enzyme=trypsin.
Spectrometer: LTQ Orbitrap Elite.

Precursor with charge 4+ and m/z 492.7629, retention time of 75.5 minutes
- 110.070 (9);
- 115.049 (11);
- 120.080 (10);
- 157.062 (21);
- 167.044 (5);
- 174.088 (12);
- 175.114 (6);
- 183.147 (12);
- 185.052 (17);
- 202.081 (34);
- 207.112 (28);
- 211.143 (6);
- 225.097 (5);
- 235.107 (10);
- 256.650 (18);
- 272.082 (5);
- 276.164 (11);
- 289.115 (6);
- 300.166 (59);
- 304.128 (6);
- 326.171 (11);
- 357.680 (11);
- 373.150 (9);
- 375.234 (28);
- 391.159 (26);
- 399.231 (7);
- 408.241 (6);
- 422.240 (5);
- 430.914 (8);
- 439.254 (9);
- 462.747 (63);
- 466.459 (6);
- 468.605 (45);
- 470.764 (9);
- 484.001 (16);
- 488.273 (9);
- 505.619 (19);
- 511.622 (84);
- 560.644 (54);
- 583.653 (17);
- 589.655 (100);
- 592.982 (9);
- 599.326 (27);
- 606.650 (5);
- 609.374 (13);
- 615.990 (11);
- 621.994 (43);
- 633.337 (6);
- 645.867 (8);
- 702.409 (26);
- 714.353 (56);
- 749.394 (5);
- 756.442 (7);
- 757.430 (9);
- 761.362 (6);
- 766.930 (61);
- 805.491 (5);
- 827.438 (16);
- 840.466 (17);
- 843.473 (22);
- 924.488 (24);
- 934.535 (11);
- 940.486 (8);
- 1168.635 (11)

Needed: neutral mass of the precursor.
Take the m/z, subtract 1.00728, multiply what remains by 4, and you get 1967.022 Da.

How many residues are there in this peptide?
17 amino acid residues.

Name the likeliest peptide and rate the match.
SNSFELRPLPIDSHVTR (confidence 99%)

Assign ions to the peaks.
y2 276.164
y3 375.234
y4++ 256.650
y5 599.326
y5++ 300.166
y6 714.353
y6++ 357.680
y7 827.438
y8 924.488
y8++ 462.747
y11++ 645.867
y11+++ 430.914
y12++ 702.409
y12+++ 468.605
y13++ 766.930
y13+++ 511.622
y14++ 840.466
y14+++ 560.644
y15+++ 589.655
b2 202.081
b3 289.115
a2 174.088
int. SF-CO 207.112
int. PL 211.143
int. SH 225.097
int. SF 235.107
int. PID 326.171
int. ELR 399.231
int. LPID 439.254
immonium H 110.070
immonium F 120.080

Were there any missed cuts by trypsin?
No site was missed.

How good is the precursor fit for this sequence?
theoretical_mz=492.7629; error=0.0 ppm.